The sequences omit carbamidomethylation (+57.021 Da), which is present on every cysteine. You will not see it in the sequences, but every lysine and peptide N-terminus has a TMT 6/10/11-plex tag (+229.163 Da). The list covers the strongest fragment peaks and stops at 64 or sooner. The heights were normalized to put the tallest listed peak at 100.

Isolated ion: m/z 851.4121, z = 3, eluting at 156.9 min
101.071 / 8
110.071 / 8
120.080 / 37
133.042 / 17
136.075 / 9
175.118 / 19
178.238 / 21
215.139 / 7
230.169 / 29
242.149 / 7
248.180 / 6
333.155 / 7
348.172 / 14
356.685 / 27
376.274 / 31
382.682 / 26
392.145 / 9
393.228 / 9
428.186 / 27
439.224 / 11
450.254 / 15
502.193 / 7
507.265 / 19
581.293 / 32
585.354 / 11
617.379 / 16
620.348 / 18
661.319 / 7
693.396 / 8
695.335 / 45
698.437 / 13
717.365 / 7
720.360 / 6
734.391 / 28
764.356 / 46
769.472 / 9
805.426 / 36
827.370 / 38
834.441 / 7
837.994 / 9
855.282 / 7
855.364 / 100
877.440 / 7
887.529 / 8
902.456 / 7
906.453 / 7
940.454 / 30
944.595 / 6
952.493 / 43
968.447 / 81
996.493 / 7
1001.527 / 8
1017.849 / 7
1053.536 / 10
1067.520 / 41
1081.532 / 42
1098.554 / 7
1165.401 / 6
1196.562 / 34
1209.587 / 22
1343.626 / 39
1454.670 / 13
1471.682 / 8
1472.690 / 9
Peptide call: YGMNCLIQFEDFANINAFR
Chance of being right: 99%
Modified residues: only the fixed ones
Chemical formula: C112[13C]4H171N28[15N]O32S2
Theoretical neutral mass: 2551.2191 Da
Intensity explained: 68%
Protein match: Malic enzyme (ME1, A0ABI7X4M8)
Residues: 248-266
Neutral mass: 2551.214 Da
Residues whose order the peaks leave open: N16-F18
Matched peaks: b5 = 855.364; b6 = 968.447; b4 = 695.335; y8 = 952.493; b7 = 1081.532; y9 = 1067.520; y11 = 1343.626; a5 = 827.370; imm F = 120.080; y7 = 805.426; y10 = 1196.562; b3 = 581.293; a6 = 940.454; cleaved tag = 230.169; y6 = 734.391; b8 = 1209.587; y1 = 175.118; y4 = 507.265; y5 = 620.348; imm C(cam) = 133.042; b2 = 450.254; y12-NH3 = 1454.670; a7 = 1053.536; b1 = 393.228; int(FED) = 392.145; imm Y = 136.075; y12+i = 1472.690; imm Q = 101.071; y12 = 1471.682; y6-NH3 = 717.365; int(IQ) = 242.149; int(FAN) = 333.155

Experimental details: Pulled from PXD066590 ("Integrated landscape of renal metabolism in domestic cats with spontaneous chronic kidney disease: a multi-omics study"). The origin of the sample is Felis catus. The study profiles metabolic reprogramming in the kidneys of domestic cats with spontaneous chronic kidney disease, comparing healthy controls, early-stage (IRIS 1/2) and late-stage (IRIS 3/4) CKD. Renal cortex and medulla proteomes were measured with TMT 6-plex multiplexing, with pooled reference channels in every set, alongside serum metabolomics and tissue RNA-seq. The enzyme used for digestion was trypsin. Instrument = Orbitrap Fusion Lumos.